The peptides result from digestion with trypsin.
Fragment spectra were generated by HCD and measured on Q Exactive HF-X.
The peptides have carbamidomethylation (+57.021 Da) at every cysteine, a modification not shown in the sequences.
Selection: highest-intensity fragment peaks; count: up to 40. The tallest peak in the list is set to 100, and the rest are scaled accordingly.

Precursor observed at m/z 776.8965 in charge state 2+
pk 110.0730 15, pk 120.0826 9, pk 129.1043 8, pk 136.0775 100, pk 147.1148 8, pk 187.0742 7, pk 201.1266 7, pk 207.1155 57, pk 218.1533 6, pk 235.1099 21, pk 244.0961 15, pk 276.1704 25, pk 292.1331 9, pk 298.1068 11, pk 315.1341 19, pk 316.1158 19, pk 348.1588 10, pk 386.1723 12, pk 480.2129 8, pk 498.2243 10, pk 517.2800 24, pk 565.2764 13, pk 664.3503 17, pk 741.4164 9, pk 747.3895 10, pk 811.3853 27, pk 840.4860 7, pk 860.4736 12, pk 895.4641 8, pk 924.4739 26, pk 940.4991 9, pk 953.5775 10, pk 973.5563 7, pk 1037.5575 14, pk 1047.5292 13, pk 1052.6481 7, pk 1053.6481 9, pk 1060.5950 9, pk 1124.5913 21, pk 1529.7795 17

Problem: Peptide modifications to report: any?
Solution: Yes, specifically oxidation on M8.

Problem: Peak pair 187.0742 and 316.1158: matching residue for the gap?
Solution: The distance between the peaks is 129.0416, which fits the residue mass of glutamate (E), 129.0426.

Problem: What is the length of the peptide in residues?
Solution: It contains 14 residues.

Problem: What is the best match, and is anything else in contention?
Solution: EGELSLIM(+15.99)FPSGTR (high)

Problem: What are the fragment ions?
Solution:
m/z 276.1704: y2 +TR
m/z 517.2800: y5 +PSG
m/z 664.3503: y6 +F
m/z 811.3853: y7 +M(+15.99)
m/z 924.4739: y8 +I
m/z 1037.5575: y9 +L
m/z 1124.5913: y10 +S
m/z 187.0742: b2 +EG
m/z 316.1158: b3 +E
m/z 747.3895: y7-CH4SO
m/z 860.4736: y8-CH4SO
m/z 973.5563: y9-CH4SO
m/z 1060.5950: y10-CH4SO
m/z 298.1068: b3-H2O
m/z 498.2243: b5-H2O
m/z 120.0826: immonium F

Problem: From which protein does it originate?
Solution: 1-acyl-sn-glycerol-3-phosphate acyltransferase (CKN69_09345, A0A2R7ZZN4, Carnobacterium divergens), residues 104 to 117.

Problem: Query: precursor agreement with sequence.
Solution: Theoretical m/z 776.8874; mass error +11.7 ppm.

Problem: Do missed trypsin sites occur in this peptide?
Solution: It has none.

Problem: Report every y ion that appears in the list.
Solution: y2, y5, y6, y7, y8, y9 and y10.